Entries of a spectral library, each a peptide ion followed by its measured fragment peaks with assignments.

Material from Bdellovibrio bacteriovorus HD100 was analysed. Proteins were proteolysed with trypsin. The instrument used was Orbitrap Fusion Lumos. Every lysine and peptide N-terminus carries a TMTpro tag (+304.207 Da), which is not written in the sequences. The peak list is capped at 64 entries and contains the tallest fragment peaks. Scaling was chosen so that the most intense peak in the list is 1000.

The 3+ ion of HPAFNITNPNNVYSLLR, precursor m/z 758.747
175.118; I=77 (y_1)
200.139; I=33
212.101; I=47 (int NP)
226.811; I=72
226.828; I=171
262.119; I=54 (int FN)
270.166; I=130 (b_2^2+)
288.202; I=32 (y_2)
291.688; I=310
299.061; I=36
305.215; I=44 (intact tag)
305.685; I=475 (b_3^2+)
316.165; I=42 (int PAF)
326.145; I=85 (int NPN)
365.222; I=143
379.219; I=292 (b_4^2+)
414.279; I=169 (a_1)
422.242; I=189
430.206; I=103 (int PAFN)
436.240; I=894 (b_5^2+)
442.273; I=1000 (b_1)
478.785; I=116
488.318; I=79 (y_4)
492.783; I=139 (b_6^2+)
515.296; I=32
525.789; I=55
534.300; I=156 (b_7-H2O^2+)
538.297; I=77 (y_9^2+)
539.325; I=39 (b_2)
543.298; I=42
578.291; I=44
591.816; I=38 (b_8-NH3^2+)
600.326; I=28 (b_8^2+)
610.362; I=176 (b_3)
626.331; I=23
651.380; I=232 (y_5)
729.437; I=34
750.449; I=93 (y_6)
774.460; I=23
847.467; I=23 (y_7-NH3)
864.489; I=145 (y_7)
871.474; I=146 (b_5)
902.460; I=34
961.506; I=47 (y_8-NH3)
973.486; I=47
978.532; I=115 (y_8)
984.557; I=53 (b_6)
989.502; I=50
1058.565; I=74 (y_9-NH3)
1075.585; I=644 (y_9)
1101.544; I=24
1145.614; I=23
1172.607; I=41 (y_10-NH3)
1189.628; I=204 (y_10)
1199.651; I=47 (b_8)
1200.616; I=36
1273.659; I=39 (y_11-NH3)
1290.676; I=266 (y_11)
1301.652; I=23
1403.765; I=29 (y_12)
1404.761; I=31 (y_12 M+1)
1517.802; I=38 (y_13)
1518.803; I=39 (y_13 M+1)
1665.867; I=23
Certainty: confident, 99%

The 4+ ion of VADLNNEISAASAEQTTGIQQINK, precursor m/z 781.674
212.102; I=46 (int QT-H2O)
216.097; I=35 (int NE-CO)
226.081; I=49 (int NE-H2O)
226.821; I=125
229.092; I=67 (int NN)
230.113; I=47 (int QT)
240.097; I=53 (int EQ-H2O)
244.092; I=98 (int NE)
257.123; I=56 (int QQ)
258.108; I=45 (int EQ)
305.213; I=79 (intact tag)
325.150; I=43
341.108; I=50
341.144; I=46
352.218; I=81
358.134; I=46 (int NNE)
370.171; I=40
376.287; I=34 (a_1)
388.287; I=86
404.282; I=246 (b_1)
409.240; I=65
451.319; I=314 (y_1)
457.747; I=129
458.780; I=55
466.261; I=362
475.319; I=160 (b_2)
481.202; I=44
499.214; I=61
522.269; I=209
530.782; I=676
548.334; I=73 (y_2-NH3)
565.361; I=1000 (y_2)
587.325; I=78
590.345; I=633 (b_3)
604.809; I=37
613.322; I=86
621.835; I=65
622.329; I=96
630.840; I=55
657.850; I=37
678.445; I=396 (y_3)
692.354; I=74
703.429; I=450 (b_4)
728.314; I=36
788.490; I=32 (y_4-H2O)
789.477; I=122 (y_4-NH3)
791.417; I=40
806.503; I=245 (y_4)
817.472; I=530 (b_5)
899.529; I=33
914.490; I=34 (b_6-NH3)
916.550; I=39
917.536; I=144 (y_5-NH3)
931.514; I=138 (b_6)
934.561; I=254 (y_5)
1000.015; I=56
1043.532; I=45 (b_7-NH3)
1047.645; I=50 (y_6)
1060.556; I=384 (b_7)
1104.665; I=119 (y_7)
1173.639; I=124 (b_8)
1205.711; I=84 (y_8)
1260.679; I=37 (b_9)
1306.762; I=63 (y_9)
Certainty: confident, 99%